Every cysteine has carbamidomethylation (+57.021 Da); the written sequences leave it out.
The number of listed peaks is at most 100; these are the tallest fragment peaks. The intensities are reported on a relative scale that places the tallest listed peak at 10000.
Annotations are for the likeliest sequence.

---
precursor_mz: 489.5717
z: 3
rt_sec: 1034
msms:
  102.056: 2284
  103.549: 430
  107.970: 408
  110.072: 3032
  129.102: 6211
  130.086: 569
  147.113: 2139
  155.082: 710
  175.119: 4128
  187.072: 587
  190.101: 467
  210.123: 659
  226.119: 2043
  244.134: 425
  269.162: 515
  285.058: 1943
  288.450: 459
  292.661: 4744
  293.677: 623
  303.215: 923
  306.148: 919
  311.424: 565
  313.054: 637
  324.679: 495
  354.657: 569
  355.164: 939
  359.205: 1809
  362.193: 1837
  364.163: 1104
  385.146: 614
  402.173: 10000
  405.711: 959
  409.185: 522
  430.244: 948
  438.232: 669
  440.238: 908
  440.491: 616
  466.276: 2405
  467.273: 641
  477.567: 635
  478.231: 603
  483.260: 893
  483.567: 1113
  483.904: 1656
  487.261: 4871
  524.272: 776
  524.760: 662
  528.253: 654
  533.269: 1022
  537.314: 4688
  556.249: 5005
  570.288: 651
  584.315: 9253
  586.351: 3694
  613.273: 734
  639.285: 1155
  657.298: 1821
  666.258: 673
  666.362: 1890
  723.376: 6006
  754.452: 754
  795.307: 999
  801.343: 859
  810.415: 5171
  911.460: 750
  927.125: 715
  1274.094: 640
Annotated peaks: 175.12 (y1); 303.22 (y2); 466.28 (y3); 537.31 (y4); 269.16 (y4²⁺); 666.36 (y5); 723.38 (y6); 362.19 (y6²⁺); 810.42 (y7); 405.71 (y7²⁺); 911.46 (y8); 533.27 (y10²⁺); 402.17 (b3); 556.25 (b5); 657.30 (b6); 801.34 (b8); 324.68 (y5-H2O²⁺); 524.27 (y10-H2O²⁺); 524.76 (y10-NH3²⁺); 385.15 (b3-NH3); 639.29 (b6-H2O); 528.25 (a5); 483.57 (prec-H2O³⁺); 483.90 (prec-NH3³⁺); 155.08 (internal-PG); 187.07 (internal-GE); 102.06 (immonium E)
Candidate sequences:
1. [+43.0058]-RSDPGTSGEAYKR (0.99)
Modified residues: carbamylation on the N-terminus
Elemental formula: C59H95N21O23
Error: +1.6 ppm
Protein's organism: Homo sapiens
Measured neutral mass: 1465.693 Da
Order taken from the database: R1-D3, P4-G5

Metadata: The sample was sourced from Homo sapiens. Sample conditions: strain: U2OS; treatment: hydroxyurea; time: 24 h; extract: His10-SUMO-2 conjugate purification (denaturing). Enzyme used for proteolysis: trypsin. Which fragmentation method? HCD.